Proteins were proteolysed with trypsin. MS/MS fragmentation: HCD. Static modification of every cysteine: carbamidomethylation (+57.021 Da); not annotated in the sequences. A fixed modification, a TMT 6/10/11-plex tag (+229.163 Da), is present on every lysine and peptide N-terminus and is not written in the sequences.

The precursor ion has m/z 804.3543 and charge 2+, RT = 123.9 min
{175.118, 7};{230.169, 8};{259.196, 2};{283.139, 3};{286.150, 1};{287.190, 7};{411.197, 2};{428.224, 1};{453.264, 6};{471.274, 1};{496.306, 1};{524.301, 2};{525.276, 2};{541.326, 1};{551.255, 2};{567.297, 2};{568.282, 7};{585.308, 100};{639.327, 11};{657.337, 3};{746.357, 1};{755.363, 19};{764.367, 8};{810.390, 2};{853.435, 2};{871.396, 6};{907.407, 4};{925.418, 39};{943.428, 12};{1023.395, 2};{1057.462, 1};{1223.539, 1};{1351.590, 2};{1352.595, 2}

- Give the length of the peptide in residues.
  It has 14 residues.

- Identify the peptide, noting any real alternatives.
  GPS(ph)ADGGGDPGQQR - 99%

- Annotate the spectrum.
  y1 175.12
cleaved tag 230.17
a1 259.20
PGQ internal 283.14
y2-17 286.15
b1 287.19
PGQQ internal 411.20
b3-98 453.26
b4-98 524.30
y5-17 568.28
y5 585.31
b5-98 639.33
precursor-98^2 755.36
b8-98 810.39
y9 871.40
b9-98 925.42
b9 1023.40
y11 1057.46
y13-98 1223.54

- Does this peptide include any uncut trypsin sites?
  No.

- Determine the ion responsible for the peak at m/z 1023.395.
  The ion b9 accounts for m/z 1023.395: the first 9 residues (GPSADGGGD), charge 1+.

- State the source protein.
  Flagellar associated protein (CHLRE_11g467531v5, A0A2K3D764), residues 17 to 30.